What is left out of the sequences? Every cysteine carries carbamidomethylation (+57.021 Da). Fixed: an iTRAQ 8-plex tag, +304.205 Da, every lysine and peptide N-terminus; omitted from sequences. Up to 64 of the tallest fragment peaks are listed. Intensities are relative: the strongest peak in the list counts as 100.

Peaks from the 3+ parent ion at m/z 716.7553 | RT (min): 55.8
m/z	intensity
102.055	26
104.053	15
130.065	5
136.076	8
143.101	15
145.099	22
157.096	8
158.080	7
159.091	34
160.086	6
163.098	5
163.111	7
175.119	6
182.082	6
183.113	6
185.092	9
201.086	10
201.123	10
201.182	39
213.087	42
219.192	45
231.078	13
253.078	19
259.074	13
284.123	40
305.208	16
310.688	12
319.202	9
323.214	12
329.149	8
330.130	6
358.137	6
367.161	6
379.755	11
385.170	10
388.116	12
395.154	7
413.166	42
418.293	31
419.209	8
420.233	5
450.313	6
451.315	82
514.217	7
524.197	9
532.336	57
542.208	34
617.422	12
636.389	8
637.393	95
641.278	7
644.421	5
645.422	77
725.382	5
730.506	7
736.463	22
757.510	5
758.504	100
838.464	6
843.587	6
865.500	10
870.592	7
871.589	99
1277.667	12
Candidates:
1. LNILLPDAEEVWK 0.99
Modified residues: only the fixed ones
Calculated monoisotopic mass: 2147.2452 Da
Backbone bonds with an ion: 9 of 12
Observed mass: 2147.244 Da
Peak labels: [(451.315, "y1"), (637.393, "y2"), (319.202, "y2^2"), (736.463, "y3"), (865.500, "y4"), (1277.667, "y8"), (418.293, "b1"), (532.336, "b2"), (645.422, "b3"), (758.504, "b4"), (871.589, "b5"), (310.688, "y2-NH3^2"), (617.422, "a3"), (730.506, "a4"), (185.092, "internal PD-CO"), (201.086, "internal AE"), (213.087, "internal PD"), (284.123, "internal PDA"), (330.130, "internal AEE"), (413.166, "internal PDAE"), (542.208, "internal PDAEE"), (641.278, "internal PDAEEV"), (102.055, "imm(E)"), (159.091, "imm(W)"), (305.208, "cleaved tag")]

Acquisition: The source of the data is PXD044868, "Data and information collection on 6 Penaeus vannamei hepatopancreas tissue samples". The sample was taken from Penaeus vannamei. The sample: material: hepatopancreas; treatment: white spot syndrome virus infection; time: 12 h post infection. Proteolysis: trypsin. Analysis was carried out on Q Exactive HF.